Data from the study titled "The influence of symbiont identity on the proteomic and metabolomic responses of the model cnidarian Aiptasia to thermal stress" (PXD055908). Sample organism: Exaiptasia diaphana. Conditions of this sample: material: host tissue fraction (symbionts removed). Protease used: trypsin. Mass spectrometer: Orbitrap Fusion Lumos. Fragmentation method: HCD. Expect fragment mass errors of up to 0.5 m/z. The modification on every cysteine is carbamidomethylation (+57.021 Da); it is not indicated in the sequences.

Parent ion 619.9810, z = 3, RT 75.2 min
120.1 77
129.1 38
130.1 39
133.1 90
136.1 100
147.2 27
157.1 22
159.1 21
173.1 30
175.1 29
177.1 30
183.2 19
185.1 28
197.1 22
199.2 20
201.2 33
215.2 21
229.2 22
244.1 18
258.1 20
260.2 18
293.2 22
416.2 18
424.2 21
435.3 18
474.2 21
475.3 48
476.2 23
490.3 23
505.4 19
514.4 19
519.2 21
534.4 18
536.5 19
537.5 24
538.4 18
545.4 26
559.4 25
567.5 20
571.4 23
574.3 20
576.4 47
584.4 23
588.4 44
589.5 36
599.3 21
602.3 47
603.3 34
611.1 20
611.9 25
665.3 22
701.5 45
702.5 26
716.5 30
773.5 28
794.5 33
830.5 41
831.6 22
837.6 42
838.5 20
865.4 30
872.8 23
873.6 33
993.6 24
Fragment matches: y1 +K at 147.2, y2 +I at 260.2, y4 +SQ at 475.3, y5 +L at 588.4, y6 +I at 701.5, y7 +E at 830.5, y8 +Y at 993.6, b3 +FM(ox)E at 424.2, b5 +IQ at 665.3, b6 +E at 794.5, b7 +A at 865.4, y1-H2O at 129.1, y5-NH3 at 571.4, imm F at 120.1, imm Y at 136.1, y6+i at 702.5, y7+i at 831.6
ID: FM(ox)EIQEAYEILSQIK [0.99]
Chemical formula: C84H132N18O27S
Calculated mass: 1856.9230 Da
Precursor mass error: -1.0 ppm
Matched intensity: 34%
Protein's organism: Exaiptasia diaphana
Order taken from the database: F1-E3, I4-Q5, S12-Q13